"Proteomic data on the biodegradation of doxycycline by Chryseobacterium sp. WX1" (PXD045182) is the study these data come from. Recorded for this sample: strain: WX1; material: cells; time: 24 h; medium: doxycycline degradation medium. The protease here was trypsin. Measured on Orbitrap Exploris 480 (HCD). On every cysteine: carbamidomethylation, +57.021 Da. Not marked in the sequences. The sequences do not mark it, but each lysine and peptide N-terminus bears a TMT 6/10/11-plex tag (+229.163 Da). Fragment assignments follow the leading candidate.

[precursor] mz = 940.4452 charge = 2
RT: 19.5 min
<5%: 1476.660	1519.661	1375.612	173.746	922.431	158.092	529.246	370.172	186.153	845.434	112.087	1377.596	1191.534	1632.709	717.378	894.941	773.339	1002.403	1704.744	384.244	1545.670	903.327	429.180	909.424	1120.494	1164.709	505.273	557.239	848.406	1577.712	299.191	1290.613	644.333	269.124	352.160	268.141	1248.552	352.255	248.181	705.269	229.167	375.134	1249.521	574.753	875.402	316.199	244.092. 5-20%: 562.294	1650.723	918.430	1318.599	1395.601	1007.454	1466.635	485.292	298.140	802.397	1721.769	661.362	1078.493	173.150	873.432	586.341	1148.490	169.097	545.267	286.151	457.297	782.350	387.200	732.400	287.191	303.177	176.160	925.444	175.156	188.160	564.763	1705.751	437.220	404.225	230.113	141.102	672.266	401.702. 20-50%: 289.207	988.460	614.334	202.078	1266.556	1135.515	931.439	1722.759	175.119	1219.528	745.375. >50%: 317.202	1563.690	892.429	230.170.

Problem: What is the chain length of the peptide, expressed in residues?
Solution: The peptide is 16 residues long.

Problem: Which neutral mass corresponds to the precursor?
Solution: Mass (neutral) 1878.876 Da, computed as (m/z − 1.00728) × 2.

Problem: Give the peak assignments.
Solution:
| m/z | ion |
|---|---|
| 175.119 | y1 +R |
| 303.177 | y2 +Q |
| 404.225 | y3 +T |
| 505.273 | y4 +T |
| 562.294 | y5 +G |
| 661.362 | y6 +V |
| 732.400 | y7 +A |
| 892.429 | y8 +C |
| 1007.454 | y9 +D |
| 1078.493 | y10 +A |
| 1135.515 | y11 +G |
| 1266.556 | y12 +M |
| 1395.601 | y13 +E |
| 1466.635 | y14 +A |
| 1563.690 | y15 +P |
| 782.350 | y15^2 |
| 317.202 | b1 +S |
| 485.292 | b3 +PA |
| 614.334 | b4 +E |
| 745.375 | b5 +M |
| 802.397 | b6 +G |
| 873.432 | b7 +A |
| 988.460 | b8 +D |
| 1148.490 | b9 +C |
| 1219.528 | b10 +A |
| 1318.599 | b11 +V |
| 1375.612 | b12 +G |
| 1476.660 | b13 +T |
| 1577.712 | b14 +T |
| 158.092 | y1-NH3 |
| 286.151 | y2-NH3 |
| 387.200 | y3-NH3 |
| 545.267 | y5-NH3 |
| 644.333 | y6-NH3 |
| 875.402 | y8-NH3 |
| 1248.552 | y12-H2O |
| 1249.521 | y12-NH3 |
| 1377.596 | y13-H2O |
| 1545.670 | y15-H2O |
| 773.339 | y15-H2O^2 |
| 289.207 | a1 |
| 457.297 | a3 |
| 586.341 | a4 |
| 717.378 | a5 |
| 845.434 | a7 |
| 1120.494 | a9 |
| 1191.534 | a10 |
| 931.439 | precursor-H2O^2 |
| 141.102 | int. PA-CO |
| 169.097 | int. PA |
| 230.113 | int. TQ |
| 244.092 | int. GAD |
| 298.140 | int. PAE |
| 375.134 | int. MGAD |
| 429.180 | int. PAEM |
| 557.239 | int. PAEMGA |
| 112.087 | R-NH3 immonium |
| 230.170 | tag ion |

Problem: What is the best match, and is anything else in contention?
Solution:
#1 SPAEMGADCAVGTTQR: 99%

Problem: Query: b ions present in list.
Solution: b1, b3, b4, b5, b6, b7, b8, b9, b10, b11, b12, b13 and b14.